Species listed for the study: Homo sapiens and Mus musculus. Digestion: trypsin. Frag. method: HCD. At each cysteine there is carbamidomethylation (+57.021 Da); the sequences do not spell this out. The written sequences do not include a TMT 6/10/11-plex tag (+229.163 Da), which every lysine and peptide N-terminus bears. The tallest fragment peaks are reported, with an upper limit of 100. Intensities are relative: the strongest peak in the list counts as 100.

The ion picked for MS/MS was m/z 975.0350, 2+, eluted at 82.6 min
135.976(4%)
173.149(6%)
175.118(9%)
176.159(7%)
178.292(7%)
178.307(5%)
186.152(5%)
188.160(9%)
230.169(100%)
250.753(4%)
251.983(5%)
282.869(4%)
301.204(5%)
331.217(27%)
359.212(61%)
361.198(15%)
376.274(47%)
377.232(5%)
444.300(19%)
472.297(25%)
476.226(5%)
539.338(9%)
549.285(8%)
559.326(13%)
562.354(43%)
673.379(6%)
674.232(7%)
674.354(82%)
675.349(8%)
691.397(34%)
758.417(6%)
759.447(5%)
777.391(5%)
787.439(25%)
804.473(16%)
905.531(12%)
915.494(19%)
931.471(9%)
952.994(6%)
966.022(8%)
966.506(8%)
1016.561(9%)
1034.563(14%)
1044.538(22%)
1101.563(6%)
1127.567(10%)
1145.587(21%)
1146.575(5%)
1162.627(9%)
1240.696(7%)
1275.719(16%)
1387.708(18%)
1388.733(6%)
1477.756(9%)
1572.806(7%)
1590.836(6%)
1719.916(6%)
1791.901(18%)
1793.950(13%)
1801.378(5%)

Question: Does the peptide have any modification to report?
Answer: Nope.

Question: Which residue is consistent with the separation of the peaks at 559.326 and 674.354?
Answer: Spacing 115.028 -> aspartate (D), residue mass 115.027.

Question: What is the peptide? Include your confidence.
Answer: EISDLQETIEWK (99%)

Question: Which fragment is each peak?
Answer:
230.169  cleaved tag
331.217  a(1)
359.212  b(1)
376.274  y(1)
444.300  a(2)
472.297  b(2)
559.326  b(3)
562.354  y(2)
673.379  y(3)-H2O
674.354  b(4)
691.397  y(3)
759.447  a(5)
787.439  b(5)
804.473  y(4)
905.531  y(5)
915.494  b(6)
966.022  precursor-H2O^2+
966.506  precursor-NH3^2+
1016.561  y(6)-H2O
1034.563  y(6)
1044.538  b(7)
1127.567  b(8)-H2O
1145.587  b(8)
1162.627  y(7)
1275.719  y(8)
1387.708  b(10)
1477.756  y(10)
1590.836  y(11)

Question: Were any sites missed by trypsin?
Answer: Zero.

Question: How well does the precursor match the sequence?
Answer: Calc. m/z 975.0352, error -0.2 ppm.

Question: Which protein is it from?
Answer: Isoform 4 of Leucine-rich repeat flightless-interacting protein 1 (LRRFIP1, Q32MZ4-4, Homo sapiens), residues 392 to 403 (other genes whose proteins hold it: 4).

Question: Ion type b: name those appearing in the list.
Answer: b1, b2, b3, b4, b5, b6, b7, b8 and b10.